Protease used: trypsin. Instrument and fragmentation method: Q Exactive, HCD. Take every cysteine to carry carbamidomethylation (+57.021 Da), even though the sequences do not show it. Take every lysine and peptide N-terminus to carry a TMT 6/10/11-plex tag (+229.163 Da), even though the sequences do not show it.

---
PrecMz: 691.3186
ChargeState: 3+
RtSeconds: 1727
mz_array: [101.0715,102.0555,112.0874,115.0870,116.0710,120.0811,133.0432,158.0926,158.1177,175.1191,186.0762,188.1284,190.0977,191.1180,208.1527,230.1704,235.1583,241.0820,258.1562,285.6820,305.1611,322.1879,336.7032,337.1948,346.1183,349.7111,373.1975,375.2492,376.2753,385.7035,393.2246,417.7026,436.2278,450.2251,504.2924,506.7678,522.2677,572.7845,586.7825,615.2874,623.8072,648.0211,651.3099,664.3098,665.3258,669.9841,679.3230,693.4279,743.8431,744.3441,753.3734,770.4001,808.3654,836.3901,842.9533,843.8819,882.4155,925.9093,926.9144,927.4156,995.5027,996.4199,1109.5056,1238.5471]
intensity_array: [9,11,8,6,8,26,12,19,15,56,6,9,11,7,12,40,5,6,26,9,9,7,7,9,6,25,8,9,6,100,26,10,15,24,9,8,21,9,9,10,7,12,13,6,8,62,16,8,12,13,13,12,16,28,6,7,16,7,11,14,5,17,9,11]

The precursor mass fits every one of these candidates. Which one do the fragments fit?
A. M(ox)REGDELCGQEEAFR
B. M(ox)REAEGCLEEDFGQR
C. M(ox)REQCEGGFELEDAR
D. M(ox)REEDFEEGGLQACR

A = M(ox)REGDELCGQEEAFR. The number of matched b and y ions is 10 for A, 1 for B, 1 for C and 1 for D.

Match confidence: 0.99
Marked peaks:
669.9841 → precursor-CH4SO^3
175.1191 → y1
230.1704 → whole tag
836.3901 → y7
393.2246 → y3
120.0811 → immonium F
522.2677 → y4
158.0926 → y1-NH3
996.4199 → y8
651.3099 → y5
770.4001 → b5-CH4SO
133.0432 → immonium C(cam)
1238.5471 → y10
102.0555 → immonium E
417.7026 → b5^2
305.1611 → y2-NH3
101.0715 → immonium Q
1109.5056 → y9
112.0874 → immonium R-NH3
322.1879 → y2
346.1183 → internal CGQ